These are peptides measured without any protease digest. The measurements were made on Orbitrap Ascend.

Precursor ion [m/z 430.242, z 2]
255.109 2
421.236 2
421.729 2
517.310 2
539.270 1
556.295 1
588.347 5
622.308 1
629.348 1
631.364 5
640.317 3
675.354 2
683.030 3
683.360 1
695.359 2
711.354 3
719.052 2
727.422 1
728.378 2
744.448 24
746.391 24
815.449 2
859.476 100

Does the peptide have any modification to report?
Negative.

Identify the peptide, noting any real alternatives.
DRAGRTAL, probability 99%

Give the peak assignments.
* 255.109 = b2-NH3
* 421.236 = p-H2O++
* 421.729 = p-NH3++
* 517.310 = y5
* 539.270 = b5-NH3
* 556.295 = b5
* 588.347 = y6
* 640.317 = b6-NH3
* 711.354 = b7-NH3
* 727.422 = y7-NH3
* 728.378 = b7
* 744.448 = y7
* 859.476 = p

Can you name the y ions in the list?
y5, y6 and y7.

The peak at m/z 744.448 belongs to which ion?
You are looking at y7 at m/z 744.448, which corresponds to the last 7 residues (RAGRTAL), charge 1+.

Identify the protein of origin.
Serine/threonine-protein phosphatase 6 regulatory ankyrin repeat subunit A (ANKRD28, O15084), residues 137 to 144 (shared; other genes: 1).

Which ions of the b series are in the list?
b5 and b7.